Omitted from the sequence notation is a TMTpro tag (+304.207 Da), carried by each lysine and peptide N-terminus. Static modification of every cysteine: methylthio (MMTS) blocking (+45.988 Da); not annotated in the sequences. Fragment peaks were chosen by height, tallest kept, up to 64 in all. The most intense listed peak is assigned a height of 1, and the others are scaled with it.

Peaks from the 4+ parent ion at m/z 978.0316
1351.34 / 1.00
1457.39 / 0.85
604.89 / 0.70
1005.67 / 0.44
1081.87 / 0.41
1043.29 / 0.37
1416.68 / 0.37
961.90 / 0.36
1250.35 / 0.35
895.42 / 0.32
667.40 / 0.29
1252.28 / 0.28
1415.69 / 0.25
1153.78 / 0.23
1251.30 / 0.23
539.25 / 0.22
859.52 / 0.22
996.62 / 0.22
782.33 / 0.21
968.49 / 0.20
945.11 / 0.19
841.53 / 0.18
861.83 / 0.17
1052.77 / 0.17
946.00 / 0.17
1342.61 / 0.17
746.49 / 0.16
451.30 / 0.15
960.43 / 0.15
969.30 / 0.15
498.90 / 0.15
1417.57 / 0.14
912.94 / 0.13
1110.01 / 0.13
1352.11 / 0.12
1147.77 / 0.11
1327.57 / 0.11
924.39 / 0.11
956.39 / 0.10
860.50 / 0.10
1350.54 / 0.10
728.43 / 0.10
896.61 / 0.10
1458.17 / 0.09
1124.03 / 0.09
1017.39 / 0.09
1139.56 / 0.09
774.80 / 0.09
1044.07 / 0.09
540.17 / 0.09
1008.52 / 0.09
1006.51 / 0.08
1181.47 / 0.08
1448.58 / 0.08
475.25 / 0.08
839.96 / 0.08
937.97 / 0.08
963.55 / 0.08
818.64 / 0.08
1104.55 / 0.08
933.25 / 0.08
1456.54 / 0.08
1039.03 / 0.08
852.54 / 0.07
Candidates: {"AVLGTIHPDPEIEESKQETSMILDSEK": 0.99}
Mods: only the fixed ones
Molecular formula: C152[13C]21H285N35[15N]6O57S
Monoisotopic mass: 3908.0910 Da
Error: +1.6 ppm
Share of listed intensity explained: 59%
Backbone bonds with an ion: 15 of 26
Residues the ladder does not order: A1-V2, L3-T5, P8-D9, P10-I12, S15-Q17, T19-S20, S25-E26
Marked peaks: 451.30 y1; 667.40 y3; 782.33 y4; 895.42 y5; 1008.52 y6; 1139.56 y7; 1327.57 y9; 1052.77 y13^2; 1181.47 y15^2; 1351.34 y18^2; 1457.39 y20^2; 475.25 b2; 746.49 b5; 859.52 b6; 996.62 b7; 498.90 b7^2; 604.89 b9^2; 818.64 b17^3; 924.39 b20^3; 1005.67 b22^3; 1043.29 b23^3; 1081.87 b24^3; 728.43 b5-H2O; 841.53 b6-H2O; 1416.68 b11-H2O; 937.97 b15-H2O^2; 860.50 b6 M+1; 896.61 y5 M+1; 1417.57 b11-H2O M+1

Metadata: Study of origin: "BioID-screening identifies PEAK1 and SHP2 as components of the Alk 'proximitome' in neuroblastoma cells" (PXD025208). Species sampled: Homo sapiens. Streptavidin pull-down of biotinylated proteins, on-bead LysC/trypsin digestion, TMTpro 16-plex labelling, high-pH reversed-phase fractionation into 5 fractions; nanoLC C18 on Orbitrap Fusion Lumos, SPS-MS3 reporter quantitation. Sample conditions: strain: neuroblastoma cell line expressing inducible ALK-BirA*; material: cells; extract: streptavidin pull-down of biotinylated proteins. Cleaved with trypsin. Acquisition details: instrument Orbitrap Fusion Lumos, fragmentation CID. Fragment masses are of low resolution, good to about 0.5 m/z.